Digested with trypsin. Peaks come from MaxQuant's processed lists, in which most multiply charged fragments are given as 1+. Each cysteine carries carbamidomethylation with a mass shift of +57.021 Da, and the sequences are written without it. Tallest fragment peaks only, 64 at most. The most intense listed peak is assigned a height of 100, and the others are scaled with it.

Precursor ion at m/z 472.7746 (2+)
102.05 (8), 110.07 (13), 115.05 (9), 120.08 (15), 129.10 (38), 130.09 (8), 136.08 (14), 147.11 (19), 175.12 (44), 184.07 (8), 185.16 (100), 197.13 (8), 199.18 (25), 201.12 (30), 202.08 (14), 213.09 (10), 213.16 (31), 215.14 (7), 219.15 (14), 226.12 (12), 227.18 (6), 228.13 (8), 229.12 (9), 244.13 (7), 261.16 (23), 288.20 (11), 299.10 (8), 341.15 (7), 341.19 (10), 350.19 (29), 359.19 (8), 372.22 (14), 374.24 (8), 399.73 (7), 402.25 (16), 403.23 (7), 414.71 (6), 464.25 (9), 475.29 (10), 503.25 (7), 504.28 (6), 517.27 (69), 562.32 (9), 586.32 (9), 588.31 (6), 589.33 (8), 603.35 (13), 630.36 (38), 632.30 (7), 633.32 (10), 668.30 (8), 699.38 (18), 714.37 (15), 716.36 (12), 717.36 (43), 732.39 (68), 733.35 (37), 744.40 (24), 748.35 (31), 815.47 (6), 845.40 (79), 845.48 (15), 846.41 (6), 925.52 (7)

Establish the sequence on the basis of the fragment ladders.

With a charge of 2+, the precursor at m/z 472.7746 amounts to 943.535 Da as a neutral molecule.

y series, C-terminal residue first, counted from water plus a proton (19.018):
y1 147.11: +128.09 = K
y2 261.16: +114.05 = N
y3 374.24: +113.08 = L/I
y4 475.29: +101.05 = T
y5 603.35: +128.06 = Q
y6 732.39: +129.04 = E
From: last y ion; to: whole peptide (MH+); difference: 212.15 = tentatively L/I + V, order unknown

Reading, N- to C-terminus: (212.15 Da)EQTLNK (unresolved stretches are given as masses). L stands for leucine or isoleucine, which have the same mass.

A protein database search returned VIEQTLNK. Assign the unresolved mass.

VI accounts for the 212.15 gap (calc. 212.152).
Its calculated mass is 943.534 Da, and the precursor gives 943.535.

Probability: 99%
What each peak is: imm(E) = 102.05 | y1-H2O = 129.10 | y1-NH3 = 130.09 | y1 = 147.11 | a2 = 185.16 | b2 = 213.16 | y2-NH3 = 244.13 | y2 = 261.16 | y3 = 374.24 | y4 = 475.29 | y5-NH3 = 586.32 | y5 = 603.35 | y6-H2O = 714.37 | y6 = 732.39